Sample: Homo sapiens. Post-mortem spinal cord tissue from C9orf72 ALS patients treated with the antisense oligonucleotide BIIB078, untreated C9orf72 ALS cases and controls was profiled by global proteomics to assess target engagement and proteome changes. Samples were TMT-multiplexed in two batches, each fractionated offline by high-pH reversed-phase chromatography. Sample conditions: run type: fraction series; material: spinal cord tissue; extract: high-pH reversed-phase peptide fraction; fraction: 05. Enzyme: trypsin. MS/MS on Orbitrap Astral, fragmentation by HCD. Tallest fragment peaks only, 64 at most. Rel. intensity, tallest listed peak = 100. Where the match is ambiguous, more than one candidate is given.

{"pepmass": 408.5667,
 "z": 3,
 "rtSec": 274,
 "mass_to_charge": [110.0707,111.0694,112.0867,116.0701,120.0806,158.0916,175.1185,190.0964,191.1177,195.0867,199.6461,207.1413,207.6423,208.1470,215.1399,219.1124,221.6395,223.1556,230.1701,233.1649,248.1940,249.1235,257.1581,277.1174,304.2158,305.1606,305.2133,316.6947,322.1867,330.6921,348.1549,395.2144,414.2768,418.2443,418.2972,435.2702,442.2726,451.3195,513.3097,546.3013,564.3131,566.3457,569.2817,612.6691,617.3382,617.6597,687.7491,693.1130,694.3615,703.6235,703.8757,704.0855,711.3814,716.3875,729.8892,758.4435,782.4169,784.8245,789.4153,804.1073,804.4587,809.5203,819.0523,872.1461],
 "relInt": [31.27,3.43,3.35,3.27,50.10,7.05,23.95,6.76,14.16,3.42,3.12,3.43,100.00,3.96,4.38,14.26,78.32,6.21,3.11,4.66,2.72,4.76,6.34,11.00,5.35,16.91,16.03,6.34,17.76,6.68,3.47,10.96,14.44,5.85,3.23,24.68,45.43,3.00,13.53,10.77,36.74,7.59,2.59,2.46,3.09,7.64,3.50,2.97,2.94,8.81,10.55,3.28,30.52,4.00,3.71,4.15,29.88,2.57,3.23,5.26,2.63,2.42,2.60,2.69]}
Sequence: (tmtpro)-HAFEIFR (secure, 99%)
Precursor error: -0.1 ppm
Matched intensity: 68%
Precursor neutral mass: 1222.678 Da
Order not shown by the fragments: none
Matched peaks:
y1 +R: 175.1185
y2 +F: 322.1867
y3 +I: 435.2702
y4 +E: 564.3131
y5 +F: 711.3814
y6 +A: 782.4169
b1 +(tmtpro)-H: 442.2726
b1++: 221.6395
b2 +A: 513.3097
b2++: 257.1581
b3++ +F: 330.6921
b4 +E: 789.4153
b4++: 395.2144
y1-NH3: 158.0916
y2-NH3: 305.1606
y3-NH3: 418.2443
y4-H2O: 546.3013
a1: 414.2768
int(AF-CO): 191.1177
int(AF): 219.1124
int(FE-CO): 249.1235
int(FE): 277.1174
int(AFE): 348.1549
immonium H: 110.0707
immonium R-NH3: 112.0867
immonium F: 120.0806
intact tag: 305.2133